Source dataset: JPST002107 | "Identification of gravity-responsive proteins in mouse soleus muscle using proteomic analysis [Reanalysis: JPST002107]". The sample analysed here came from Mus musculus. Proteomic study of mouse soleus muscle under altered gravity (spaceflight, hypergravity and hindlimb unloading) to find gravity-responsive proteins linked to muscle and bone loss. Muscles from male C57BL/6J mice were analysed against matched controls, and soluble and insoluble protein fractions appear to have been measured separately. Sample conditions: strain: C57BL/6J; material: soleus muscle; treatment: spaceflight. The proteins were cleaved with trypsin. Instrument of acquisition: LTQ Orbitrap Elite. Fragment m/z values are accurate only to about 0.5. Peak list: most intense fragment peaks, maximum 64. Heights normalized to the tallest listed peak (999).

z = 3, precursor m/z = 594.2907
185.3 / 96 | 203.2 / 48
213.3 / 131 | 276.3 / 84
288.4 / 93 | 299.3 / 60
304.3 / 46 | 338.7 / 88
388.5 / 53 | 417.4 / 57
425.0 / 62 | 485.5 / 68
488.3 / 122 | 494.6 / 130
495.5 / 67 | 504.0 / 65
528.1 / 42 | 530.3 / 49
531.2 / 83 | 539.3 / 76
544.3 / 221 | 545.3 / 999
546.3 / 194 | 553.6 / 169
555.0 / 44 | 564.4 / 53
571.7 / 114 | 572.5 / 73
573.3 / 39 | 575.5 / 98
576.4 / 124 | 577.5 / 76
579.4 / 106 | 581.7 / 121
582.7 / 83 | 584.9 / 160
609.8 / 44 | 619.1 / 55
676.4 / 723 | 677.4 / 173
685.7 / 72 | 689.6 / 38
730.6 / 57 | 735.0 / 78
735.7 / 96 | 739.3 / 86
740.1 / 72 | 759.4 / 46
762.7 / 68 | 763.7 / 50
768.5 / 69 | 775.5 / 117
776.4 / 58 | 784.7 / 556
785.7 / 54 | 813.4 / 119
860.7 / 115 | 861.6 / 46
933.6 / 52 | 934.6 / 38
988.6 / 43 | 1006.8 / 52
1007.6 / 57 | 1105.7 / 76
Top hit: VFDKES(fo)NGTVMGAELR
Conf.: weak
Also possible: VFDK(fo)ESNGTVMGAELR [very weak]; VFDKESNGT(fo)VMGAELR [very weak]; (fo)-VFDKESNGTVMGAELR [very weak]
These differ only in where the modification sits.
Source protein: Myosin light chain 4 (Myl4, P09541)
Species: Mus musculus
Observed mass: 1779.850 Da
Identified fragments for the first candidate:
y2	288.4
y6++	338.7
y3	417.4
y4	488.3
b9++	504.0
b10-H2O++	544.3
y5	545.3
y5 M+1	546.3
b10++	553.6
y11++	581.7
b11-H2O++	609.8
b11++	619.1
y6	676.4
y6 M+1	677.4
y7	775.5
y7 M+1	776.4
y9	933.6
y9 M+1	934.6
b9-H2O	988.6